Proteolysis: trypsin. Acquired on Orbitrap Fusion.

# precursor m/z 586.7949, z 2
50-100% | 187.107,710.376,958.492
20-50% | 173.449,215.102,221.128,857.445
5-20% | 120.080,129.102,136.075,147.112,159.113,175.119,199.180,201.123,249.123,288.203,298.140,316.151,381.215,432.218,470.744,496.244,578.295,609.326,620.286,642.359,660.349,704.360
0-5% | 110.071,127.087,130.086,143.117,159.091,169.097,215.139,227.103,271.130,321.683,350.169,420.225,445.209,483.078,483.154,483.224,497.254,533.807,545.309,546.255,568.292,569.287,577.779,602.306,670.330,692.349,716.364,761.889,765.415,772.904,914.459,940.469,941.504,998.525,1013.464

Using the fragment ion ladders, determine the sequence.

Converting the precursor at m/z 586.7949 (2+) to neutral mass gives 1171.575 Da.

The y-ion series, read from the C-terminus, with a start of 19.018 (water plus a proton):
y1 147.112: +128.094 = K
y3 381.215: +234.103 = a mass that would fit A + Y, or F + S, or H + P
y4 496.244: +115.029 = D
y5 609.326: +113.082 = L/I
y6 710.376: +101.050 = T
y7 857.445: +147.069 = F
y8 958.492: +101.047 = T
What is left from the last y ion to MH+: 214.09 = a mass that would fit D + V

The b-ion series, read from the N-terminus, with a start of 1.007 (one proton):
b2 215.102: +214.095 = a mass that would fit D + V
b3 316.151: +101.049 = T

Putting the steps together: [214.095 Da]TFTLD[234.103 Da]K. This is not a full sequence. L is written for L/I.

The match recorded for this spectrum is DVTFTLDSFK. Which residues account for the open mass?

DV accounts for the 214.095 gap (calc. 214.095).
SF accounts for the 234.103 gap (calc. 234.100).
Whole peptide: calculated 1171.576 Da, measured 1171.575.

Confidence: 0.99
Assignments:
  147.112 y1
  381.215 y3
  496.244 y4
  609.326 y5
  710.376 y6
  857.445 y7
  958.492 y8
  215.102 b2
  316.151 b3
  129.102 y1-H2O
  130.086 y1-NH3
  420.225 y7-H2O++
  470.744 y8-H2O++
  298.140 b3-H2O
  445.209 b4-H2O
  546.255 b5-H2O
  187.107 a2
  201.123 internal VT
  215.139 internal TL
  221.128 internal TF-CO
  249.123 internal TF
  350.169 internal TFT
  120.080 Imm-F